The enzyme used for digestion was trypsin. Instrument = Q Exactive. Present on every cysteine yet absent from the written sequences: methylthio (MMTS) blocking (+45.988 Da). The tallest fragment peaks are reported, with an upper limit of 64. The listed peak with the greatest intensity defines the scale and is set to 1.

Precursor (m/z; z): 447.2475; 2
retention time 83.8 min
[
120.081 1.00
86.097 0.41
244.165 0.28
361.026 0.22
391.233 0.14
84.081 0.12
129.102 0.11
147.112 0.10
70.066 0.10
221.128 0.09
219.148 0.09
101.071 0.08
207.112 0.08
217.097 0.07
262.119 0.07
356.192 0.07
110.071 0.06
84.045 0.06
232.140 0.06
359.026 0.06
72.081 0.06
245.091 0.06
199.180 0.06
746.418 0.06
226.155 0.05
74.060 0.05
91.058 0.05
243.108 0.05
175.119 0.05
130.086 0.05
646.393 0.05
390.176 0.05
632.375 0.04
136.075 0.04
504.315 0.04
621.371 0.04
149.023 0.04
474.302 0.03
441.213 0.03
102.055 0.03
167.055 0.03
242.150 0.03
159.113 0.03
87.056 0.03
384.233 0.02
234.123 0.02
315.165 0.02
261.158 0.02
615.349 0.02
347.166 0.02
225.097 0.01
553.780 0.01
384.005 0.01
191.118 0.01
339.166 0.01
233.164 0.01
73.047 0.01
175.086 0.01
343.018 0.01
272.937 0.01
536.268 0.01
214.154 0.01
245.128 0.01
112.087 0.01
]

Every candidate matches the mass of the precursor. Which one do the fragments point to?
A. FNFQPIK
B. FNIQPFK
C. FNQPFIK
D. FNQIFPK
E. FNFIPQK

FNQIFPK, choice D.

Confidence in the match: very high
Peak labels: 147.11 y1; 244.17 y2; 391.23 y3; 504.32 y4; 632.38 y5; 746.42 y6; 262.12 b2; 390.18 b3; 129.10 y1-H2O; 130.09 y1-NH3; 226.16 y2-H2O; 615.35 y5-NH3; 245.09 b2-NH3; 234.12 a2; 214.15 int. QI-CO; 233.16 int. IF-CO; 242.15 int. QI; 243.11 int. NQ; 245.13 int. FP; 261.16 int. IF; 356.19 int. NQI; 70.07 imm P; 84.05 imm Q-NH3; 84.08 imm K-NH3; 86.10 imm L/I; 87.06 imm N; 101.07 imm Q; 120.08 imm F